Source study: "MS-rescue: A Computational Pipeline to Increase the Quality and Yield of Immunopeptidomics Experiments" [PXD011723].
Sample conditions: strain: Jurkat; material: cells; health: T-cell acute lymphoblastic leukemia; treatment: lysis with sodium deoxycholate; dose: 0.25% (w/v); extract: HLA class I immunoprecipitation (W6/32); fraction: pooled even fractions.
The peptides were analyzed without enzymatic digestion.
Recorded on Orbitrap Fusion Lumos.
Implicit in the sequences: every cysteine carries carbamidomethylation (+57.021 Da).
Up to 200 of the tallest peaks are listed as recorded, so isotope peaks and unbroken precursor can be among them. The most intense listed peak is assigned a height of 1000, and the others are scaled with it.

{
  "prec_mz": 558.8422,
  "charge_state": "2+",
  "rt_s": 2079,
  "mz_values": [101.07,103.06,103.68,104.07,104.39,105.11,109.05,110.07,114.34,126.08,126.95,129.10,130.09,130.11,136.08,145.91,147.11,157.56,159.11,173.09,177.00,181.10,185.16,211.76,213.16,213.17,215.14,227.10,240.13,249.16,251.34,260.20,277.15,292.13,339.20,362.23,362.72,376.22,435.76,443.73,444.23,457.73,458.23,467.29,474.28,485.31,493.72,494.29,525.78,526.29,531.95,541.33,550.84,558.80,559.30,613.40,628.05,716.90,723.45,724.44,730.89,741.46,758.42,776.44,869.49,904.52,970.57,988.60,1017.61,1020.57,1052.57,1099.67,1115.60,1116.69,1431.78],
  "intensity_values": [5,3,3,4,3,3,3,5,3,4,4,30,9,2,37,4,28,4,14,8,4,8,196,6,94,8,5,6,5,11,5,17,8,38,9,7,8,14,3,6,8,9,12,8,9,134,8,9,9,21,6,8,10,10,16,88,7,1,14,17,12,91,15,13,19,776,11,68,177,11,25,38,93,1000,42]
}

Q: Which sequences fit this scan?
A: VIYQKPQLK
Certainty: high

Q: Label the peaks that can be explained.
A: 904.52 [y7]; 185.16 [a2]; 1017.61 [y8]; 485.31 [y4]; 213.16 [b2]; 741.46 [y6]; 613.40 [y5]; 292.13 [internal YQ]; 136.08 [immonium Y]; 129.10 [y1-H2O]; 147.11 [y1]; 260.20 [y2]; 724.44 [y6-NH3]; 376.22 [b3]; 970.57 [b8]; 249.16 [internal IY-CO]; 339.20 [internal PQL]; 130.09 [y1-NH3]; 467.29 [y4-H2O]; 277.15 [internal IY]; 362.72 [y6-NH3++]; 101.07 [immonium Q]; 130.11 [y1-H2O isotope]

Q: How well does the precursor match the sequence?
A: Referenced to the computed m/z of 558.8424, the error is -0.4 ppm.

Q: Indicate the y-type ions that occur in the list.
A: y1, y2, y4, y5, y6, y7 and y8.

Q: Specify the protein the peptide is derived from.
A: DNA repair-scaffolding protein (SPIDR, Q14159), residues 653 to 661.

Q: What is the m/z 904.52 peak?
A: The identity of the m/z 904.52 peak is y7: the last 7 residues (YQKPQLK), charge 1+.